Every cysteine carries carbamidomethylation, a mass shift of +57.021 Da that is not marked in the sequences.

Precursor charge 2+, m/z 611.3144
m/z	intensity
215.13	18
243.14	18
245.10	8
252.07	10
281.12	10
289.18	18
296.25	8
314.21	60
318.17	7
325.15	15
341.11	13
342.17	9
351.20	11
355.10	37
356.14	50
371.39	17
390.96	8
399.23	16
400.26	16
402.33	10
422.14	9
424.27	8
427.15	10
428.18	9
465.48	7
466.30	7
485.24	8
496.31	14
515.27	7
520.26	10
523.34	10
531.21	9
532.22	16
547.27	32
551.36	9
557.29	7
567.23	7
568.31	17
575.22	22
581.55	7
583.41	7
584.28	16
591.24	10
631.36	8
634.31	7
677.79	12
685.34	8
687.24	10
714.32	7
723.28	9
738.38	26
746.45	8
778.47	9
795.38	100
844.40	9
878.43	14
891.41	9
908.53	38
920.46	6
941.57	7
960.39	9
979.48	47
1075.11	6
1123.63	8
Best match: IEAIGNTTM(+15.99)QK
ID confidence: confident, 99%
Chemical formula: C50H88N14O19S
Monoisotopic mass: 1220.6071 Da
Error: +5.9 ppm
Share of listed intensity explained: 38%
From protein: Calpain-like cysteine peptidase, putative (CGC20_38485, E9BBX4)
Taxon: Leishmania donovani
Observed mass: 1220.614 Da
Marked peaks: a2 (215.13), b2 (243.14), b3-H2O (296.25), b3 (314.21), a4 (399.23), y3 (422.14), b4 (427.15), y4 (523.34), y6 (738.38), y7 (795.38), y8-NH3 (891.41), y8 (908.53), y9 (979.48)

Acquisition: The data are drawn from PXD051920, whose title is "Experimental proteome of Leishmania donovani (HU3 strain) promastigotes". Sample origin: Leishmania donovani. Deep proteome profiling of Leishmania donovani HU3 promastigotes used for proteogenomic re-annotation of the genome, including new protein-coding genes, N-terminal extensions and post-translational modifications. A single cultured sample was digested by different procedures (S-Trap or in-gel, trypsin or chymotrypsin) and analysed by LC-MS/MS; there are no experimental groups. Conditions of this sample: strain: HU3; material: promastigote cells; time: mid-logarithmic growth phase; medium: RPMI with 10% fetal bovine serum and hemin. The proteins underwent trypsin digestion. The measurements were made on LTQ Orbitrap Velos. Expect fragment mass errors of up to 0.5 m/z.